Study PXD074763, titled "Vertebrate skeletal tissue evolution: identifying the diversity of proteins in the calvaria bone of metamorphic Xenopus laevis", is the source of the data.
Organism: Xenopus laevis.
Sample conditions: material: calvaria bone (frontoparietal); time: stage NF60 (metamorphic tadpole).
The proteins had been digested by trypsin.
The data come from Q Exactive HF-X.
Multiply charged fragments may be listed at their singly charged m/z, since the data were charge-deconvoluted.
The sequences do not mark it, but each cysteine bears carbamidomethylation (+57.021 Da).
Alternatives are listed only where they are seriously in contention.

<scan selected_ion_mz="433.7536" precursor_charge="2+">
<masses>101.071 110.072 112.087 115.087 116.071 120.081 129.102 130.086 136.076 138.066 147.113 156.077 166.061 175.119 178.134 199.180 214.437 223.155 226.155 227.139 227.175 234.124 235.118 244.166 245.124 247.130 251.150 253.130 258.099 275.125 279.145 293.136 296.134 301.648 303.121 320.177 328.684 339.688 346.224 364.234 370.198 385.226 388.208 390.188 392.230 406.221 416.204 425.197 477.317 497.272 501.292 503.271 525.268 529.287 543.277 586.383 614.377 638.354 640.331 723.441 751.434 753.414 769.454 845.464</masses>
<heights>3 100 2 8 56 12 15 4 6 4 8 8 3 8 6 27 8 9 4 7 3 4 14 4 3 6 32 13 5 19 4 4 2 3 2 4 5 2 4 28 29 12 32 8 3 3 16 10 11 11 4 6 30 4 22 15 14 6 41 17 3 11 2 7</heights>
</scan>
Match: LLHLHHP
Conf.: confident, 99%
Modifications: none; Chemical formula: C41H63N13O8; Monoisotopic mass: 865.4923 Da; Bonds covered: 6 of 6; Observed mass: 865.493 Da; Termini: one end was not made by the enzyme
Peak annotations: [(110.07, "Imm-H"), (116.07, "y1"), (640.33, "y5"), (251.15, "internal LH"), (388.21, "internal HLH"), (525.27, "internal HLHH"), (364.23, "b3"), (199.18, "a2"), (275.13, "internal HH"), (723.44, "a6"), (586.38, "a5"), (235.12, "y2-H2O"), (614.38, "b5"), (253.13, "y2"), (477.32, "b4"), (753.41, "y6"), (223.16, "internal LH-CO"), (390.19, "y3"), (503.27, "y4"), (247.13, "internal HH-CO"), (346.22, "b3-H2O"), (501.29, "internal LHLH"), (751.43, "b6"), (227.18, "b2")]